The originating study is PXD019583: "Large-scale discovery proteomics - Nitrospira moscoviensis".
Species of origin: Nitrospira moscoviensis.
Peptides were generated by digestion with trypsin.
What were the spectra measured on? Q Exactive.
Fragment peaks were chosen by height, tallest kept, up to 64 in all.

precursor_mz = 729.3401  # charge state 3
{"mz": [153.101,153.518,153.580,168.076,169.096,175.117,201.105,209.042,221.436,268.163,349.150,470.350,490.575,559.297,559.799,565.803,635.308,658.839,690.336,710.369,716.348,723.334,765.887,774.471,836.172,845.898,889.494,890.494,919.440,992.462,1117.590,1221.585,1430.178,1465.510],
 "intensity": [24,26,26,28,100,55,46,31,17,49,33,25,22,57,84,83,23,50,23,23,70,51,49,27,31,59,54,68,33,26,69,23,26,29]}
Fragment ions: 175.117 = y1+, 565.803 = y10++, 658.839 = y12++, 716.348 = y13++, 765.887 = y14++, 845.898 = y15++, 919.440 = y16++, 349.150 = b3+, 992.462 = y17-NH3++, 168.076 = b2-H2O+, 723.334 = p-H2O+++
Possible peptides: {"QGYFC[+57.0215]VDADSTPGRPVFNR": "fairly high"}
Molecular formula: C95H140N28O30S
Calculated monoisotopic mass: 2185.0011 Da
Precursor error: -1.2 ppm
Bonds covered: 7 of 18
From protein: Glutamine--tRNA ligase (glnS, A0A0K2GIC4)
Residues whose order the peaks leave open: Q1-Y3, A8-D9, S10-N18